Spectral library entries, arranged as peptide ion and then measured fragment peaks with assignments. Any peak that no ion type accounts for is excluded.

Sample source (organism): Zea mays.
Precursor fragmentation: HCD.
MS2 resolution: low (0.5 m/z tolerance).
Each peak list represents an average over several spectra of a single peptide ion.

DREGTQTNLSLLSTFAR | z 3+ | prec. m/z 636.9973
581.5[100] (y5)
894.6[86] (y8)
694.5[83] (y6)
902.5[52] (b8)
807.6[48] (y7)
687.4[33] (b6)
895.6[31] (y8 isotope)
789.5[27] (y7-H2O)
1084.6[25] (b10-H2O)
695.5[24] (y6 isotope)
582.5[24] (y5 isotope)
494.4[23] (y4)
508.4[23] (b9^2)
175.2[18] (y1)
788.5[16] (b7)
442.9[15] (b8-H2O^2)
1102.6[15] (b10)
1085.6[14] (b10-H2O isotope)
1007.7[14] (y9)
559.3[14] (b5)
903.5[14] (b8 isotope)
771.5[14] (b7-NH3)
808.6[14] (y7 isotope)
1215.7[13] (b11)
Confidence: confident

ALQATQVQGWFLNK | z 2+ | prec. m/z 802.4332
521.4[100] (y4)
261.2[96] (y2)
1291.7[94] (y11)
764.5[89] (y6)
157.2[86] (a2)
313.2[85] (b3)
991.7[83] (y8)
892.5[76] (y7)
1220.7[73] (y10)
374.3[71] (y3)
185.2[63] (b2)
147.2[53] (y1)
384.3[47] (b4)
1221.7[41] (y10 isotope)
992.6[38] (y8 isotope)
1119.7[38] (y9)
159.1[35] (Imm-W)
893.6[34] (y7 isotope)
712.5[33] (b7)
707.6[32] (y5)
Confidence: confident

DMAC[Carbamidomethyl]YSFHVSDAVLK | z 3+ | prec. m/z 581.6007
633.5[100] (y11^2)
147.1[88] (y1)
868.6[83] (y8)
713.6[83] (y12^2)
632.5[77] (y6)
508.5[38] (y9^2)
1265.7[34] (y11)
545.4[23] (y5)
Confidence: confident

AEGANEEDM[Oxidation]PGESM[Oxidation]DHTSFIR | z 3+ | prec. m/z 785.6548
697.1[100] (y12^2)
201.1[22] (b2)
173.1[21] (a2)
1392.8[21] (y12)
258.1[18] (b3)
770.6[18] (y13^2)
760.5[17] (y6)
623.5[17] (y5)
522.4[16] (y4)
892.6[16] (y15^2)
688.0[15] (y12-H2O^2)
175.2[13] (y1)
875.5[13] (y7)
1109.6[11] (y9)
648.5[9] (y11^2)
Confidence: confident

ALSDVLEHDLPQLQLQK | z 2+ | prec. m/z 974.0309
854.5[100] (y7)
1093.6[91] (b10)
980.6[67] (b9)
1219.8[54] (y10)
1094.7[49] (b10 isotope)
1082.7[45] (y9)
486.3[39] (b5)
388.4[38] (y3)
516.4[37] (y4)
965.3[36] (precursor-H2O^2)
147.2[33] (y1)
855.5[32] (y7 isotope)
967.7[31] (y8)
865.6[30] (b8)
1318.8[30] (b12)
185.2[29] (b2)
1220.8[27] (y10 isotope)
244.1[27] (a3)
387.3[25] (b4)
Confidence: confident